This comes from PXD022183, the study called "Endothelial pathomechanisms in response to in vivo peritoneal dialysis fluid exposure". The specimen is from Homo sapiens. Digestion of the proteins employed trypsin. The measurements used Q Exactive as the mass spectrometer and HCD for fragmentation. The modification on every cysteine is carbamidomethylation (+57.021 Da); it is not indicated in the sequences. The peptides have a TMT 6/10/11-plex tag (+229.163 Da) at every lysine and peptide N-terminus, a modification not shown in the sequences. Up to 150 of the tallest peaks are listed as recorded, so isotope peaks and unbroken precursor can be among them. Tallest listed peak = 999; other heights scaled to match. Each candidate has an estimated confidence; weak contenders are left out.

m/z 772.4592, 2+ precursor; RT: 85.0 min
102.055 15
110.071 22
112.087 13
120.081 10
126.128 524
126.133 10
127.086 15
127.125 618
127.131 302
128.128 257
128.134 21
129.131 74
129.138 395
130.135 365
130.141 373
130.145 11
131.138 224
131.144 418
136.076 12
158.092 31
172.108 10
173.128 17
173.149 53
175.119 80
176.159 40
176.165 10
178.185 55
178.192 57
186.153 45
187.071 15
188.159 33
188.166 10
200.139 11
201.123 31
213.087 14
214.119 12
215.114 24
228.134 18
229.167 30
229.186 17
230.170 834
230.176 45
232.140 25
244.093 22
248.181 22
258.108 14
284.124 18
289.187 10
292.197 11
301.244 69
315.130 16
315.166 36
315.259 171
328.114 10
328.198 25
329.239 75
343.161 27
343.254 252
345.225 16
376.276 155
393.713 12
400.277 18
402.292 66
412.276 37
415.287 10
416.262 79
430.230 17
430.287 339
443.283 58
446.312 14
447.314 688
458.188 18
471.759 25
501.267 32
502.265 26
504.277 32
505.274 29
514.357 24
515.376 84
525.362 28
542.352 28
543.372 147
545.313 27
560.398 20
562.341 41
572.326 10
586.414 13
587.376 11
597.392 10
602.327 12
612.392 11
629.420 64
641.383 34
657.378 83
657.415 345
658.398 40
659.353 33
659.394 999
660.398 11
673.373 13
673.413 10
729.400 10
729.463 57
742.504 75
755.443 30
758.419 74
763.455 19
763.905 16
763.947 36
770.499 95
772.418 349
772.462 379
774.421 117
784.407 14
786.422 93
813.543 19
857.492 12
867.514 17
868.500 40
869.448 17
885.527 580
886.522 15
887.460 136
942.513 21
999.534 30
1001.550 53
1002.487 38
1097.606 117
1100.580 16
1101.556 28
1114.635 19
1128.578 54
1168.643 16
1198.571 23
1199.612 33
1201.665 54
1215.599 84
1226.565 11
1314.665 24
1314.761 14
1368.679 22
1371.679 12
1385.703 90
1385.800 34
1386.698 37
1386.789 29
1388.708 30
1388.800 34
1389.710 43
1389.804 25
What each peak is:
- y(1) +K, 376.28
- y(2) +A, 447.31
- y(3) +D, 562.34
- y(4) +P, 659.39
- y(5) +D, 774.42
- y(7) +NI, 1001.55
- y(8) +L, 1114.64
- y(9) +S, 1201.67
- b(1) +L, 343.25
- b(2) +S, 430.29
- b(3) +L, 543.37
- b(4) +N, 657.42
- b(5) +I, 770.50
- b(6) +D, 885.53
- b(8) +PD, 1097.61
- b(9) +A, 1168.64
- y(3)-NH3, 545.31
- y(4)-H2O, 641.38
- b(2)-H2O, 412.28
- b(3)-H2O, 525.36
- b(6)-H2O, 867.51
- b(6)-NH3, 868.50
- a(1), 315.26
- a(2), 402.29
- a(3), 515.38
- a(4), 629.42
- a(5), 742.50
- precursor-H2O(2+), 763.46
- precursor-NH3(2+), 763.95
- precursor(2+), 772.46
- SL-CO internal, 173.13
- DA internal, 187.07
- LN-CO internal, 200.14
- SL internal, 201.12
- DP internal, 213.09
- LN internal, 228.13
- PDA internal, 284.12
- SLN internal, 315.17
- DPD internal, 328.11
- NID internal, 343.16
- whole tag, 230.17
- tag reporter, 126.13
- tag reporter, 126.13
- tag reporter, 127.13
- tag reporter, 127.13
- tag reporter, 128.13
- tag reporter, 128.13
- tag reporter, 129.13
- tag reporter, 129.14
- tag reporter, 130.14
- tag reporter, 130.14
- tag reporter, 130.15
- tag reporter, 131.14
- tag reporter, 131.14
- y(4) iso1, 660.40
Peptide matches:
1. LSLNIDPDAK (prob. 0.99)
Calculated monoisotopic mass: 1542.9023 Da
Share of listed intensity explained: 75%
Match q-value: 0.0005
Protein match: Endoplasmin (HSP90B1, P14625)
Location: 745-754
Species: Homo sapiens
Residues whose order the peaks leave open: none
Probable co-eluting peptide: VNVDEVGGEALGR, charge 2, m/z 772.42; its peaks: y(1) 175.12, y(2) 232.14, y(3) 345.23, y(4) 416.26, b(2) 443.28, b(3) 542.35, y(6) 602.33, b(4) 657.38, y(7) 659.35, y(8) 758.42, b(5) 786.42, y(9) 887.46, b(7) 942.51, b(8) 999.53, y(10) 1002.49, y(11) 1101.56, b(9) 1128.58, b(10) 1199.61, y(12) 1215.60